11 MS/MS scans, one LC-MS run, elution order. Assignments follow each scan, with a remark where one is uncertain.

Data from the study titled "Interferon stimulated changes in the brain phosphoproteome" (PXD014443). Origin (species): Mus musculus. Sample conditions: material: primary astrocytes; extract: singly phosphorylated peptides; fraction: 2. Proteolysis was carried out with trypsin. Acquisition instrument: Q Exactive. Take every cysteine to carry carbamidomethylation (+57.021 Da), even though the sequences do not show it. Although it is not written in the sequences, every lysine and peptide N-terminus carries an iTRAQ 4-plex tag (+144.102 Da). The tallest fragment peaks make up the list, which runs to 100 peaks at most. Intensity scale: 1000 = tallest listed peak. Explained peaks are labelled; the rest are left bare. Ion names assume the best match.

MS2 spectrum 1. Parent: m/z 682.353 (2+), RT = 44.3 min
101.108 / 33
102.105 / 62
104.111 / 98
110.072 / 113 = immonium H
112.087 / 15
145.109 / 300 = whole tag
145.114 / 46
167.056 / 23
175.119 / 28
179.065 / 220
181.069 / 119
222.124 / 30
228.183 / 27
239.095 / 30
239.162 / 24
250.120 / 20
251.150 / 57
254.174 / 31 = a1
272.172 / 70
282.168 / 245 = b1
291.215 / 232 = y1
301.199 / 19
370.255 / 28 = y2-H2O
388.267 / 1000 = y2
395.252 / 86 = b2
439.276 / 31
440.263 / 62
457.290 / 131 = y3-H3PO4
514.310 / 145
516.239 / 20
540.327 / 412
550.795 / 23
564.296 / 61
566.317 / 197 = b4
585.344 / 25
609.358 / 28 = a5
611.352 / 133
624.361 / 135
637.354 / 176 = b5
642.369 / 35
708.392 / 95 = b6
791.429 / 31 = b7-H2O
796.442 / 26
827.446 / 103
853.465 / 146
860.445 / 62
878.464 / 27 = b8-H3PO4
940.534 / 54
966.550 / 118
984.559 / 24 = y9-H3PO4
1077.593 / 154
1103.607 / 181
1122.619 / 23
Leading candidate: HLGNAATS[Phospho]PK, probability 0.98
Monoisotopic mass: 1362.6900 Da
Measured neutral mass: 1362.691 Da

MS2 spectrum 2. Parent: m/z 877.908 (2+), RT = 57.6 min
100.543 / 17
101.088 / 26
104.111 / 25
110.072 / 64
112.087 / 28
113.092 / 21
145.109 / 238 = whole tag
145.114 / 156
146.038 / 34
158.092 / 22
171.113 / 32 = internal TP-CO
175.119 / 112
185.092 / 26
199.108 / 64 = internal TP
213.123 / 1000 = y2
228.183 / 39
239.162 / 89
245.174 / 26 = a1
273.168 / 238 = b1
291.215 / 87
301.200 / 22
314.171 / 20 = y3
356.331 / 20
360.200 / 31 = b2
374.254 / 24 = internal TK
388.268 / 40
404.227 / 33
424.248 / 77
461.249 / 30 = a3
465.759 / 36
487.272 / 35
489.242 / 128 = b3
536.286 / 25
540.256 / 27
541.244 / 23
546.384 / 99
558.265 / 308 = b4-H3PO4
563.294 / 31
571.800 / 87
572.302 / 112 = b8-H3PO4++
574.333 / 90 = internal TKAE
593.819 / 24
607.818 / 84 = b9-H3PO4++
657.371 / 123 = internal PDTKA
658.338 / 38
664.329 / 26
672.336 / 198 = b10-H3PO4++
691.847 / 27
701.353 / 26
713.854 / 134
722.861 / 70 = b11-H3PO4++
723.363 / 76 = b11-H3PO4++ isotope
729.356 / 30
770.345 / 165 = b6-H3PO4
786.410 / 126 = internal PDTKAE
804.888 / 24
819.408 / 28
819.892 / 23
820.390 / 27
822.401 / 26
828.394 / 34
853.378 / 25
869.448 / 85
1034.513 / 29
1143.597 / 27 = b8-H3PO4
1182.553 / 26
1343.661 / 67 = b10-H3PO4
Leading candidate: QSES[Phospho]PDTKAETPP, probability 0.99
Monoisotopic mass: 1753.8015 Da
Measured neutral mass: 1753.801 Da

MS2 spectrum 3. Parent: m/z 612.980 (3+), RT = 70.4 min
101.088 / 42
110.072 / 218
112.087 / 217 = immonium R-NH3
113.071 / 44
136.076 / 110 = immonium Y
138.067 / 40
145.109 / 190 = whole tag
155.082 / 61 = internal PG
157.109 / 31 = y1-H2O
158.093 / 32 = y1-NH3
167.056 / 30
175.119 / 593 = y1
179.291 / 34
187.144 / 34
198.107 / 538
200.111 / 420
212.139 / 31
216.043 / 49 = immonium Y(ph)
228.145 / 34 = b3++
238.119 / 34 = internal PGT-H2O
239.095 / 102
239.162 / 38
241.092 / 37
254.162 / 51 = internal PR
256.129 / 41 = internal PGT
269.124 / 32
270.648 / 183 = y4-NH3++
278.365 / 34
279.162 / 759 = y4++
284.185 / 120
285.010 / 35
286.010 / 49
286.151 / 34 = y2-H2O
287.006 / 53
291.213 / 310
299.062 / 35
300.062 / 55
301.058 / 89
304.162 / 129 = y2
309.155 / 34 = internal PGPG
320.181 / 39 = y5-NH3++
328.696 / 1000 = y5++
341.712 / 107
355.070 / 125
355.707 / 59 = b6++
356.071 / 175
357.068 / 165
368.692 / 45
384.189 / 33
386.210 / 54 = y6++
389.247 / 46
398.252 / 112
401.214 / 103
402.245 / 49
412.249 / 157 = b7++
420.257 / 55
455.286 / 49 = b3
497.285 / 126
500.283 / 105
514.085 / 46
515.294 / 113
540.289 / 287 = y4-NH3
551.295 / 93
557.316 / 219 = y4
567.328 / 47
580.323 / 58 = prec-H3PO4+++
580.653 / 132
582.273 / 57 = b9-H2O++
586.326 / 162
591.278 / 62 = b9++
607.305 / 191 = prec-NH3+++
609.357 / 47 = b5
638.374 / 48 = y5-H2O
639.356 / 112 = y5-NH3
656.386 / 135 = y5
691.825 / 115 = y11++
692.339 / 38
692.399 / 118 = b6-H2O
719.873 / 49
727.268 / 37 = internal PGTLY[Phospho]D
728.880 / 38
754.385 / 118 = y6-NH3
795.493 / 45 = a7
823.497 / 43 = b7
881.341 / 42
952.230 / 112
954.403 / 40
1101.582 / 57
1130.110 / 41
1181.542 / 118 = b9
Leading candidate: RPGPGTLY[Phospho]DVPRER, probability 0.90; RPGPGT[Phospho]LYDVPRER, probability 0.10
Monoisotopic mass: 1835.9165 Da
Measured neutral mass: 1835.918 Da

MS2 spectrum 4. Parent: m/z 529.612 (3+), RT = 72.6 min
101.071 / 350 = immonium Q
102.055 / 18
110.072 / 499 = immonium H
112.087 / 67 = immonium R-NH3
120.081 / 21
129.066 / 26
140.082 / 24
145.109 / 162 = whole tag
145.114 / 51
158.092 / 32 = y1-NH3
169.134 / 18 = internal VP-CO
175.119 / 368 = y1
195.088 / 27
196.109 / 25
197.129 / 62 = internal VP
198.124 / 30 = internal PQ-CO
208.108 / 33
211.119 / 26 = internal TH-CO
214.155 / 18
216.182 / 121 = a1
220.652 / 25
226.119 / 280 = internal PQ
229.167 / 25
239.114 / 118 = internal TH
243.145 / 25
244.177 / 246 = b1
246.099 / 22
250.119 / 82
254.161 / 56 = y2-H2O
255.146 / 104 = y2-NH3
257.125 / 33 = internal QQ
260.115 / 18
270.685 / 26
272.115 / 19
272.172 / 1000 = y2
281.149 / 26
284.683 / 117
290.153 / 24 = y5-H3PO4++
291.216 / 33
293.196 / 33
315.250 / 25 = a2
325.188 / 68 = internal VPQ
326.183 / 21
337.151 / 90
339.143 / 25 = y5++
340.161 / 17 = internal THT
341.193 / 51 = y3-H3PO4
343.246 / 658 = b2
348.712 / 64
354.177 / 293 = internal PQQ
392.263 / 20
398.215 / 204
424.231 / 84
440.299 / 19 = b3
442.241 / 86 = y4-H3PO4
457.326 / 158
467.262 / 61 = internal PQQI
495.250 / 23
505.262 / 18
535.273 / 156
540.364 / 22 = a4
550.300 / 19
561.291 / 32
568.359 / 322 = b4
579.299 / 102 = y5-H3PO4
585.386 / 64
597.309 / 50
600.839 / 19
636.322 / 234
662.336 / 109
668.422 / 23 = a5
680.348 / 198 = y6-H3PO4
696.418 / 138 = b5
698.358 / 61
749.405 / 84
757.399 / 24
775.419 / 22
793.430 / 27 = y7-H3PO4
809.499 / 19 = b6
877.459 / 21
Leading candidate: VVPQQITHTS[Phospho]PR, probability 0.98
Monoisotopic mass: 1585.8099 Da
Measured neutral mass: 1585.814 Da

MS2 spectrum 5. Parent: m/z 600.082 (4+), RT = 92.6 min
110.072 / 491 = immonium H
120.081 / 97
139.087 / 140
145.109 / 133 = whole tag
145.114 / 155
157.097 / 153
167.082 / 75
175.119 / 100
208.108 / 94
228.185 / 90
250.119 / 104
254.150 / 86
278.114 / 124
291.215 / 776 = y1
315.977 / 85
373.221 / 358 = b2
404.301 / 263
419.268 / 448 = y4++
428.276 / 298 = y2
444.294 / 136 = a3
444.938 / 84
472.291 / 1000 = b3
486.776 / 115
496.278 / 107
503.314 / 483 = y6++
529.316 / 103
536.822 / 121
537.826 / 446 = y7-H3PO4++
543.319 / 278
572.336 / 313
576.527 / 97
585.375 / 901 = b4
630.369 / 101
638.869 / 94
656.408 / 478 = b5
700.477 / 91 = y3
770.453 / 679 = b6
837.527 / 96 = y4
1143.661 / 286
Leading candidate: DLVLANLASPSS[Phospho]PAHKHK, probability 0.50; DLVLANLAS[Phospho]PSSPAHKHK, probability 0.45
Measured neutral mass: 2396.299 Da

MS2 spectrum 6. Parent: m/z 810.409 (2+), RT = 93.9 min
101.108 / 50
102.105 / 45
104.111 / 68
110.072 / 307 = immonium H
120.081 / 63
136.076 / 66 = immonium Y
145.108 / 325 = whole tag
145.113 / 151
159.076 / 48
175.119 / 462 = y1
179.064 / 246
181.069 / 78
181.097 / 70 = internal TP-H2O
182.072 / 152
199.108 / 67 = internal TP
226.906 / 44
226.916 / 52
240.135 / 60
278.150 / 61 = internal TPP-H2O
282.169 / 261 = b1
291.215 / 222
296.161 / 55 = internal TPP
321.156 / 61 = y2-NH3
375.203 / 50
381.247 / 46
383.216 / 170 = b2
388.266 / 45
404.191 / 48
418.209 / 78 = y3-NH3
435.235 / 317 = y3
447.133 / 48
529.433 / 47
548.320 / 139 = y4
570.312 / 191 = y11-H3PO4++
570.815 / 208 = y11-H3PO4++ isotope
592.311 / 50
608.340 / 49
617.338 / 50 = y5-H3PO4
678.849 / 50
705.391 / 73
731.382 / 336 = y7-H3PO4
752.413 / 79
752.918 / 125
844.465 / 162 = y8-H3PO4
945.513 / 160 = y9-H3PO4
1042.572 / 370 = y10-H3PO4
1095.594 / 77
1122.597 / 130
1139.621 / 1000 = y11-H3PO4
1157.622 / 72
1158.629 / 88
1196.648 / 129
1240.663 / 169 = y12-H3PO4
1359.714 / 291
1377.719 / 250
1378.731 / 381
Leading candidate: HTPPTIGGS[Phospho]LPYR, probability 0.99
Monoisotopic mass: 1618.7990 Da
Measured neutral mass: 1618.803 Da

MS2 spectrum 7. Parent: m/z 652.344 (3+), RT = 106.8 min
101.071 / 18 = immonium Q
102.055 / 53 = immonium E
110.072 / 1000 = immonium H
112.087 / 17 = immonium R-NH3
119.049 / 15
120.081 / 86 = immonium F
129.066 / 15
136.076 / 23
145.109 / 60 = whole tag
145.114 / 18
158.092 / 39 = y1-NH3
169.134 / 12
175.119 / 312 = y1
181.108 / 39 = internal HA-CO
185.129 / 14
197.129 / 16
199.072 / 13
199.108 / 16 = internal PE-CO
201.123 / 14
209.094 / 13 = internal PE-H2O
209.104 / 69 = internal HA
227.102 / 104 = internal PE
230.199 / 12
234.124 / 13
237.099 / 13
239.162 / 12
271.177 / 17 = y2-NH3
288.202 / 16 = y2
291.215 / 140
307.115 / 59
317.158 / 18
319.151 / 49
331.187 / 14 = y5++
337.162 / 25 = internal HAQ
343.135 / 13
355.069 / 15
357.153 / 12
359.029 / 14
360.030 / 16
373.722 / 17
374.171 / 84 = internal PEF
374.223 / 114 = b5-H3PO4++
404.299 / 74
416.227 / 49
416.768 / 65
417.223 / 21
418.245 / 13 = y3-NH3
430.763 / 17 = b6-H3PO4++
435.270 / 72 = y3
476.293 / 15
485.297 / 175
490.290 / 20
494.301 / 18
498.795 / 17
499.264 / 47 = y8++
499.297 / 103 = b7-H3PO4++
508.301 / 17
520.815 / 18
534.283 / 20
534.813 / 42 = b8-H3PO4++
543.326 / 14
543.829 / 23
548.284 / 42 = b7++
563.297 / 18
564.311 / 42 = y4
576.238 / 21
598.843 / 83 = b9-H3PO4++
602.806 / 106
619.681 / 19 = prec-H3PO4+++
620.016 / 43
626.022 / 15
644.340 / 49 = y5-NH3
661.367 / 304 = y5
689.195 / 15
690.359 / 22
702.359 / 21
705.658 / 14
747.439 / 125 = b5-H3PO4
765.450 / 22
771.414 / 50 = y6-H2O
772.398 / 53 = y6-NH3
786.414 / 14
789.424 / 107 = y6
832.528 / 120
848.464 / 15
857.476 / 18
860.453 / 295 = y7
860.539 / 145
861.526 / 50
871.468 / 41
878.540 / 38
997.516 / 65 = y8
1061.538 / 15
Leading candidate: KGS[Phospho]FGLHAQPEFLR, probability 0.99
Monoisotopic mass: 1954.0070 Da
Measured neutral mass: 1954.010 Da

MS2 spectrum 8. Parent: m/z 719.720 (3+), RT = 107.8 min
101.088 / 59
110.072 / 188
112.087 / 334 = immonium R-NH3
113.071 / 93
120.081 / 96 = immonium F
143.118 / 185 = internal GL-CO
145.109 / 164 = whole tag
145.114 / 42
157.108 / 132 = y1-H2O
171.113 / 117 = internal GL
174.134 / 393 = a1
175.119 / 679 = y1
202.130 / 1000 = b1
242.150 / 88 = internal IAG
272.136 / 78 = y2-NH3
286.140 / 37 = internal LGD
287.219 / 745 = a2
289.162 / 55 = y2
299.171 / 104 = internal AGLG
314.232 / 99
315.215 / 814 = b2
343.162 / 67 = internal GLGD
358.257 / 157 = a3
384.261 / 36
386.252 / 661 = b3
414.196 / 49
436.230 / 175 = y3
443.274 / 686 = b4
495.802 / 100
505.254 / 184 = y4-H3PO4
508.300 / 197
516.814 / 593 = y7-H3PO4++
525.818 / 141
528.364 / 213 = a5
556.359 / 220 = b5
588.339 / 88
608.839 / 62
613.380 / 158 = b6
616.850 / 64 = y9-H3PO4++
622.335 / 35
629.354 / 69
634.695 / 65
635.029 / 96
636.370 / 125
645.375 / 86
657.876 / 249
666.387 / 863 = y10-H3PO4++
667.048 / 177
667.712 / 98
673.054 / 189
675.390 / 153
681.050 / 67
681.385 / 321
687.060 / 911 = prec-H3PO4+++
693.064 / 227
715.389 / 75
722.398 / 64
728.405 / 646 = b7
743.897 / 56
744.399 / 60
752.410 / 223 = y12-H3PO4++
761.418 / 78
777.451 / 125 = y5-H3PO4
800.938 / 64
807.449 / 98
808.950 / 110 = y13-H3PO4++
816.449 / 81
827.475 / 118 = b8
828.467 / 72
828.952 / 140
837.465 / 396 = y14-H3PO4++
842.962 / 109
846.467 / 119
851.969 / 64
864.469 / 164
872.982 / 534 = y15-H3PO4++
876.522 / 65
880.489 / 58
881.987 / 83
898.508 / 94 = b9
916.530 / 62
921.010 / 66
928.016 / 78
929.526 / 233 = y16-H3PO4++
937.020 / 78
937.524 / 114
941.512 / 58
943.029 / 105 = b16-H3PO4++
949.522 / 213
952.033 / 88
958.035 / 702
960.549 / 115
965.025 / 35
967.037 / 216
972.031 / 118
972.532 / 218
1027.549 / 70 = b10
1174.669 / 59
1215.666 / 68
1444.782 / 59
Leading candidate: GIAGLGDVAEVRKS[Phospho]FNR, probability 0.99
Monoisotopic mass: 2156.1347 Da
Measured neutral mass: 2156.138 Da

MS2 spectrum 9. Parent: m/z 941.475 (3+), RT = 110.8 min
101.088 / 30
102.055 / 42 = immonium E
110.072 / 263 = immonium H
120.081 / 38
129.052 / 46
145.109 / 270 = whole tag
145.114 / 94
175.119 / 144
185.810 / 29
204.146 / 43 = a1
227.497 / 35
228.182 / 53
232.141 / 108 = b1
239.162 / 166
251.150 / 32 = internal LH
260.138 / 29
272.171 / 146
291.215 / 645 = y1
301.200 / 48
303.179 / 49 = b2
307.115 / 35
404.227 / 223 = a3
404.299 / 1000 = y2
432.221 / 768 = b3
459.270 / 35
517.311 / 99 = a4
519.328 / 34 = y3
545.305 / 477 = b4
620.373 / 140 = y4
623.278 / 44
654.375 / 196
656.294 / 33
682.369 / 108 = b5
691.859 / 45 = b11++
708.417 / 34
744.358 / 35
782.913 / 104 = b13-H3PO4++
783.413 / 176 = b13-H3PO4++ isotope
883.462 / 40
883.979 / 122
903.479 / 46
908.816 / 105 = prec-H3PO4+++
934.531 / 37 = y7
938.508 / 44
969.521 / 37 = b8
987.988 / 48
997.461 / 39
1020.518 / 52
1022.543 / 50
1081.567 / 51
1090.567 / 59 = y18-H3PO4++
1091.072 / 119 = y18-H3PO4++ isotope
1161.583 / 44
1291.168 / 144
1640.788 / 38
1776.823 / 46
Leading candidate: SAELHSSLQERLS[Phospho]PENSITDLK, probability 0.95
Monoisotopic mass: 2821.4103 Da
Measured neutral mass: 2821.403 Da

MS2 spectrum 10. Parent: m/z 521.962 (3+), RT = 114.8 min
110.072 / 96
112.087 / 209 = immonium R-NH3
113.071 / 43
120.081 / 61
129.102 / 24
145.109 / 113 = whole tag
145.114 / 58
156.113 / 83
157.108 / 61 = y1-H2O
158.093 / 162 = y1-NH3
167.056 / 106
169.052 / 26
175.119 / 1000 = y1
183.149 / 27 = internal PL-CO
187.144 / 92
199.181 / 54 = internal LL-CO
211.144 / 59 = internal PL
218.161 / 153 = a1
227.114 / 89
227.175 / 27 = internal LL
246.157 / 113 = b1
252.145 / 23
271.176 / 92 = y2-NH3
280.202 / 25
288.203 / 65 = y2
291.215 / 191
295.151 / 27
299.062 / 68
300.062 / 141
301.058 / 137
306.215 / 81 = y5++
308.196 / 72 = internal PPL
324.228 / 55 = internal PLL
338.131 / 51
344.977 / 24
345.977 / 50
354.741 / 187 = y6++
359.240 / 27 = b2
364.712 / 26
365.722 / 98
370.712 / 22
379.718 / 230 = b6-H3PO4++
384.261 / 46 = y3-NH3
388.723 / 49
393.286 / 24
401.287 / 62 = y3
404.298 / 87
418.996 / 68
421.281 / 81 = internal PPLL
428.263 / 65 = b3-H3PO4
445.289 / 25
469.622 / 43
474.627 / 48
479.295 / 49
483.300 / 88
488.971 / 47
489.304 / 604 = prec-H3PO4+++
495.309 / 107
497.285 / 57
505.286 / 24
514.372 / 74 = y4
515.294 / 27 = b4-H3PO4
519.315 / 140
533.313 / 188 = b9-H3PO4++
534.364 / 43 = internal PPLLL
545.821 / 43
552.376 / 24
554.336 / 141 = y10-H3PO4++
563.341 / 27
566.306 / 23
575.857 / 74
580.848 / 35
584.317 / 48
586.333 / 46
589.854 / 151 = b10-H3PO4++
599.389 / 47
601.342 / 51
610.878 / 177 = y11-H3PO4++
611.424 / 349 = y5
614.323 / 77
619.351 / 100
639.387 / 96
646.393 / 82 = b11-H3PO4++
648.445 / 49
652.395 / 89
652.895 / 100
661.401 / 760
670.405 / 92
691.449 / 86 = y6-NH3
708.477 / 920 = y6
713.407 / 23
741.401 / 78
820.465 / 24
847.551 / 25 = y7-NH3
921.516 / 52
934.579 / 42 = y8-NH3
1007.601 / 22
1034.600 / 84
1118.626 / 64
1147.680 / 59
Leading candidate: TLS[Phospho]SSRPPLLLR, probability 0.75; TLSS[Phospho]SRPPLLLR, probability 0.20
Measured neutral mass: 1562.864 Da

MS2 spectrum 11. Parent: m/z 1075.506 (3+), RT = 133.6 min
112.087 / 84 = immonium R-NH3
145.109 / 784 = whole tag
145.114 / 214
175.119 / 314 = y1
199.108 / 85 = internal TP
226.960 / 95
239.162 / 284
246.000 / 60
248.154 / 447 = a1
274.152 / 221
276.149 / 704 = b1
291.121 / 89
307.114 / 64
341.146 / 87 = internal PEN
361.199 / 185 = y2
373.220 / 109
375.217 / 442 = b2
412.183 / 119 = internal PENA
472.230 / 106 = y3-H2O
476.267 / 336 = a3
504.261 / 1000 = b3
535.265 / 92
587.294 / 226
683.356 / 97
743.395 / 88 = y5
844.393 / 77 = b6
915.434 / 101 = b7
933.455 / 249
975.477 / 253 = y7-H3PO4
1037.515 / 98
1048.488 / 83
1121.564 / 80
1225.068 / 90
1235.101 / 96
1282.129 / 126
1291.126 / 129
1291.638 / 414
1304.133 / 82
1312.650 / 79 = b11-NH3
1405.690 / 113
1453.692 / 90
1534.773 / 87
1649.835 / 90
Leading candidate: MVEPENAVTITPLRPEDDYS[Phospho]PREWR, probability 0.85
Monoisotopic mass: 3223.5131 Da
Measured neutral mass: 3223.496 Da